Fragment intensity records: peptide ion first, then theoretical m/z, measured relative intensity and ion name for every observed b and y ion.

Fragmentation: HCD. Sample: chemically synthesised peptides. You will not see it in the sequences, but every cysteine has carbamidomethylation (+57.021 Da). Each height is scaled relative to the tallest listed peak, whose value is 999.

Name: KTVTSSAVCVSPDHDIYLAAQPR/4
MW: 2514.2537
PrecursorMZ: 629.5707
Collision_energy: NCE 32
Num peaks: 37
175.119 349 y1
230.150 38 b2
236.137 30 y4++
271.656 33 y5++
272.172 325 y2
328.198 54 y6++
329.218 28 b3
338.187 44 b7++
387.721 45 b8++
400.230 227 y3
430.266 21 b4
467.737 33 b9++
471.267 603 y4
517.298 24 b5
542.305 999 y5
560.787 38 b11++
581.282 24 y15+++
592.315 185 y10++
609.313 29 b12++
649.828 51 y11++
655.389 465 y6
675.367 511 b7
698.354 321 y12++
735.356 51 b14++
741.870 547 y13++
774.436 247 b8
791.405 226 y14++
792.870 279 b15++
796.393 54 y22+++
818.452 319 y7
849.412 240 b16++
871.420 325 y15++
930.943 177 b17++
934.466 84 b9
987.485 42 b18++
1033.535 27 b10
1046.563 102 y9

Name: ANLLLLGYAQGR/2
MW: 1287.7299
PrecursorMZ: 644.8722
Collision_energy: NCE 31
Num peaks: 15
175.119 21 y1
186.087 437 b2
232.140 41 y2
299.171 563 b3
360.199 51 y3
412.255 228 b4
431.236 90 y4
525.340 117 b5
594.299 143 y5
638.424 26 b6
651.321 999 y6
764.405 746 y7
877.489 710 y8
990.573 288 y9
1103.657 49 y10

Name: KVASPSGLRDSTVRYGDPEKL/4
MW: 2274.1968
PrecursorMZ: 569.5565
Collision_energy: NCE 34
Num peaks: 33
132.102 295 y1
228.171 246 b2
242.150 21 b5++
260.197 999 y2
299.208 54 b3
386.240 54 b4
389.239 81 y3
411.206 14 y7++
486.292 789 y4
506.283 23 b10++
558.969 17 b16+++
569.300 46 y15+++
597.311 673 b17+++
598.311 77 y16+++
600.323 43 b12++
601.319 14 y5
627.346 31 b7
629.662 48 b18+++
630.662 124 y17+++
632.830 28 y11++
658.341 48 y6
659.673 108 y18+++
672.676 384 b19+++
683.352 377 y19+++
715.375 50 b20+++
716.375 190 y20+++
768.394 27 y13++
821.404 19 y7
896.963 33 y16++
945.489 277 y17++
989.005 78 y18++
1008.511 72 b19++
1024.524 46 y19++

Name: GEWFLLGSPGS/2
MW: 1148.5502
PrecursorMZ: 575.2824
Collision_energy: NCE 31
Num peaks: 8
187.071 75 b2
260.124 999 y3
347.156 89 y4
373.151 182 b3
404.178 58 y5
517.262 99 y6
520.219 55 b4
633.303 89 b5

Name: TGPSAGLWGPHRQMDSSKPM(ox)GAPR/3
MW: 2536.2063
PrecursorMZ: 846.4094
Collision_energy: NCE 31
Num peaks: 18
159.076 197 b2
175.119 163 y1
400.230 185 y4
584.304 282 b7
644.318 456 y6
673.342 193 b13++
796.375 240 b15++
855.912 353 y15++
884.422 680 y16++
946.477 868 y9
947.455 468 b18++
977.462 749 y17++
1034.004 289 y18++
1061.504 278 y10
1062.515 999 y19++
1098.010 339 b21++
1098.033 339 y20++
1141.549 187 y21++

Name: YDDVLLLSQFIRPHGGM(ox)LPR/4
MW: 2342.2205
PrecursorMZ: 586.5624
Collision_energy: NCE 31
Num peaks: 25
175.119 21 y1
272.172 21 y2
279.098 233 b2
394.124 384 b3
440.727 24 y8++
493.193 86 b4
504.602 111 y13+++
518.777 117 y9++
542.296 241 y14+++
575.319 175 y10++
579.991 185 y15+++
606.277 87 b5
617.686 271 y16+++
646.334 38 y6
648.853 353 y11++
650.708 37 y17+++
689.051 132 y18+++
712.883 283 y12++
719.361 66 b6
727.393 127 y19+++
756.399 999 y13++
812.941 862 y14++
869.483 353 y15++
880.446 39 y8
926.025 159 y16++

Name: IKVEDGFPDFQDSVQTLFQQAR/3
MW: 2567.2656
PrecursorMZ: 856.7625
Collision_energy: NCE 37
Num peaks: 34
175.119 414 y1
242.186 209 b2
246.156 251 y2
293.166 15 b5++
341.255 123 b3
374.215 323 y3
381.716 7 y6++
470.297 75 b4
501.251 30 b9++
502.273 500 y4
574.785 11 b10++
585.324 122 b5
638.814 15 b11++
642.346 48 b6
649.342 999 y5
696.328 9 b12++
739.844 10 b13++
762.426 555 y6
789.414 333 b7
863.473 759 y7
886.467 24 b8
890.437 14 y15++
991.532 759 y8
1001.494 222 b9
1090.600 145 y9
1148.562 75 b10
1177.632 146 y10
1276.621 57 b11
1292.659 173 y11
1391.648 25 b12
1420.718 22 y12
1478.680 23 b13
1567.786 11 y13
1577.748 9 b14